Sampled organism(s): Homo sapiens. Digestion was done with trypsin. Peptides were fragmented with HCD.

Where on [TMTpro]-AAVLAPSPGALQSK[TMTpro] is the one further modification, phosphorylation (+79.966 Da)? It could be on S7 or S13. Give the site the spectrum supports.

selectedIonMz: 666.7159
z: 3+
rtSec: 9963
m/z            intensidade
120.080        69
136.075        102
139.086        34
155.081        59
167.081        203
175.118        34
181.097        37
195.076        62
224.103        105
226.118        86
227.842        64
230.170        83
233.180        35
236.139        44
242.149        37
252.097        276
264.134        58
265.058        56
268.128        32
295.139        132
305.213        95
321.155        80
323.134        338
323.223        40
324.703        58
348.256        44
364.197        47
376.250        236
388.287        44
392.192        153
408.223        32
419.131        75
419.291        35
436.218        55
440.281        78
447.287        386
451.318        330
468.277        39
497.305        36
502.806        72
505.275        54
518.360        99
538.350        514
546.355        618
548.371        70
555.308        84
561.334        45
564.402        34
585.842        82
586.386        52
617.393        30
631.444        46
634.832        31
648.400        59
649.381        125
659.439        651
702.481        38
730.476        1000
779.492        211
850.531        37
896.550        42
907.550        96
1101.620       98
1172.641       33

The ions y2 at 538.350, y4 at 779.492 and y6 at 907.550 fit S7 and not S13. S7 carries the modification: [TMTpro]-AAVLAPS[Phospho]PGALQSK[TMTpro].

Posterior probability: 0.99
Assigned peaks: [(155.081, "internal PG"), (226.118, "internal PGA"), (242.149, "internal LQ"), (265.058, "internal PS[Phospho]"), (305.213, "cleaved tag"), (324.703, "y3-H2O^2"), (348.256, "a1"), (376.250, "b1"), (419.131, "internal PS[Phospho]PG"), (419.291, "a2"), (447.287, "b2"), (451.318, "y1"), (502.806, "y7^2"), (518.360, "a3"), (538.350, "y2"), (546.355, "b3"), (585.842, "y9-H3PO4^2"), (631.444, "a4"), (634.832, "y9^2"), (648.400, "y3-H2O"), (649.381, "y3-NH3"), (659.439, "b4"), (702.481, "a5"), (730.476, "b5"), (779.492, "y4"), (850.531, "y5"), (896.550, "b7-H3PO4"), (907.550, "y6")]